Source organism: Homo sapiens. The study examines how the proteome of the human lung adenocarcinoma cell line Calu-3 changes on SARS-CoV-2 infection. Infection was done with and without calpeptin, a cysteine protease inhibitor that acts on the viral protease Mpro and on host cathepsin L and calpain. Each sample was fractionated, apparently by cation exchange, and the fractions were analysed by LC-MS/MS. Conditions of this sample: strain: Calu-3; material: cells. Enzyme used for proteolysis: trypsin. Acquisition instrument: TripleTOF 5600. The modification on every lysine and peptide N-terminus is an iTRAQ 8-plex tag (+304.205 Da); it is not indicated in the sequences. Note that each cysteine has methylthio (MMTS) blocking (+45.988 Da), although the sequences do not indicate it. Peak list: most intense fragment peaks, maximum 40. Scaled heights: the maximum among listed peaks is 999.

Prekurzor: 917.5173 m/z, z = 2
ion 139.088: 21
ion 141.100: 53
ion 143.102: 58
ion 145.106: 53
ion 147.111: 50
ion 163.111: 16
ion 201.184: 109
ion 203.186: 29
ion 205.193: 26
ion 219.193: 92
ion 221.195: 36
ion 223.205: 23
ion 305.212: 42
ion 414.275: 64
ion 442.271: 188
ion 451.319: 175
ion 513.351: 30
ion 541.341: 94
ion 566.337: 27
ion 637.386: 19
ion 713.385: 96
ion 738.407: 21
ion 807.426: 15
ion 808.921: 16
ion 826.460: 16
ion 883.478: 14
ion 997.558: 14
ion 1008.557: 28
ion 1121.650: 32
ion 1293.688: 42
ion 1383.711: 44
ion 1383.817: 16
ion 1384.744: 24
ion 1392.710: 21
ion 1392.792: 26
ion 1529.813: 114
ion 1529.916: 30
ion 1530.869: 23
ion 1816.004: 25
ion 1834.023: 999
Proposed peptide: HVGDLGNVTADK
Conf.: 0.99
Runners-up: none found
Calculated mass: 1833.0206 Da | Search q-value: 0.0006 | Taxon: Homo sapiens | Observed mass: 1833.020 Da | Order not shown by the fragments: G3-D4, N7-T9
Peaks accounted for:
451.319: y1
566.337: y2
637.386: y3
1008.557: y7
1121.650: y8
1293.688: y10
442.271: b1
541.341: b2
713.385: b4
826.460: b5
883.478: b6
1383.711: b11
414.275: a1
513.351: a2
1834.023: precursor
305.212: whole tag